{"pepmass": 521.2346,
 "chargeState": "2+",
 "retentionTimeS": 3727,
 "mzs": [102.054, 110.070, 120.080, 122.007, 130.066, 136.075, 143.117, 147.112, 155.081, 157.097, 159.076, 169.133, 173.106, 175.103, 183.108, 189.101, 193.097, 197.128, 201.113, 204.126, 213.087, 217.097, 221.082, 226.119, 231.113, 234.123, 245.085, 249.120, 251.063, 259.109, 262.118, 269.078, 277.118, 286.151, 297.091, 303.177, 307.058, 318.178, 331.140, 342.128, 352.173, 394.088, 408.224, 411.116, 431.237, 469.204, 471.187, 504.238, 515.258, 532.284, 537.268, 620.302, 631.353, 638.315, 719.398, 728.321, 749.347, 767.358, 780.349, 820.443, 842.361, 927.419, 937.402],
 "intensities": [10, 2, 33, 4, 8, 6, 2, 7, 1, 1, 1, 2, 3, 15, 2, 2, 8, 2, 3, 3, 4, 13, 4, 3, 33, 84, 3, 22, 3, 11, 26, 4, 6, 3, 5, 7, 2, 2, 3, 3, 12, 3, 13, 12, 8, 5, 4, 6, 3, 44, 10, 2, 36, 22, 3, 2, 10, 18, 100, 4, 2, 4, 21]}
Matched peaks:
303.177: y(2) +QR
431.237: y(3) +Q
532.284: y(4) +T
631.353: y(5) +V
780.349: y(6) +C(mmts)
927.419: y(7) +F
262.118: b(2) +NF
411.116: b(3) +C(mmts)
286.151: y(2)-NH3
515.258: y(4)-NH3
394.088: b(3)-NH3
234.123: a(2)
120.080: imm. F
Candidate: NFC(mmts)VTQQR 99%
PTMs: methylthio (MMTS) blocking on C3 | Elemental formula: C42H68N14O13S2 | Share of listed intensity explained: 52% | Backbone bonds with an ion: 6 of 7 | Measured neutral mass: 1040.455 Da

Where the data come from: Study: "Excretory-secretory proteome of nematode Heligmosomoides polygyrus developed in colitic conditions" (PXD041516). Taxonomy: Heligmosomoides polygyrus bakeri. Sample details: material: excretory-secretory products; time: L4 stage (6 days post infection). Digestion: trypsin. The data come from LTQ Orbitrap Elite.